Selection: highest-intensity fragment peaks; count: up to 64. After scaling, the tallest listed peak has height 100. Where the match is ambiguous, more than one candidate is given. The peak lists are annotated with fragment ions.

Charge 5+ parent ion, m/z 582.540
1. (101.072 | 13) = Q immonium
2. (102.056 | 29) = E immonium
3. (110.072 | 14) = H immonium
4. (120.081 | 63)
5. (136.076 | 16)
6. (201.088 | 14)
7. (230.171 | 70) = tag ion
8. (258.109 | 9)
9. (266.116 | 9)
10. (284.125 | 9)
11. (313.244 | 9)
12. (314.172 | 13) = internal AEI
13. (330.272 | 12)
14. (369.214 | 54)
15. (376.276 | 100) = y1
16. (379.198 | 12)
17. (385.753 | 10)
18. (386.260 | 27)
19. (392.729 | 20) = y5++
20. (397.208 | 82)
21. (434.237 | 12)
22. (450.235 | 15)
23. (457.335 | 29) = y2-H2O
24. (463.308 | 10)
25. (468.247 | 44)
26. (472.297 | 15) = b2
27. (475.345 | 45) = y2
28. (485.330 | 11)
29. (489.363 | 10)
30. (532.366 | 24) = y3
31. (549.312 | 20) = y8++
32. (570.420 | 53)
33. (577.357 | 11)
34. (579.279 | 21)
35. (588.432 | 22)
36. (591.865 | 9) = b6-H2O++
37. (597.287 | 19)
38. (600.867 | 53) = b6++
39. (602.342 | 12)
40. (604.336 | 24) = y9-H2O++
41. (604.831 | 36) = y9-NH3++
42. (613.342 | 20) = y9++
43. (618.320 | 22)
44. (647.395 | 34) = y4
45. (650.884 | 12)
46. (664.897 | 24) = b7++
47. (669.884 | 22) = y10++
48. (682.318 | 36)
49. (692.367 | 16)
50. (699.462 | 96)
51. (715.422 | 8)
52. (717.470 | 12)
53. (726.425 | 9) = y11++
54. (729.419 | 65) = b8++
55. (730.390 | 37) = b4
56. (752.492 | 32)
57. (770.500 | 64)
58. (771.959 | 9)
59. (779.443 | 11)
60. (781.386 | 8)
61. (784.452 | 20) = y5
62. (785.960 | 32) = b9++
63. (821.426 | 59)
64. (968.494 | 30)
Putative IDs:
1) [+229.1629]-EIEELK[+229.1629]QELIQAEIHN[+0.9840]GVK[+229.1629]: 0.99
Chemical formula: C121[13C]12H221N28[15N]3O40
Protein's organism: Rattus norvegicus
Residues whose order the peaks leave open: E1-I2, L5-K6, A12-I14

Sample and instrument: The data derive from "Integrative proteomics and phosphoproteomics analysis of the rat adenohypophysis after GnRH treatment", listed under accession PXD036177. Sample: Rattus norvegicus. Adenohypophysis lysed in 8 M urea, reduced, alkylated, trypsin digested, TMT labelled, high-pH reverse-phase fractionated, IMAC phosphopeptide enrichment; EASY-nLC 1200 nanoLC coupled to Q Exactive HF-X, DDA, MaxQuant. The sample: material: adenohypophysis; multiplexed conditions: negative control and GnRH (gonadorelin) treated. Protease for the digest: trypsin. Fragmented by HCD.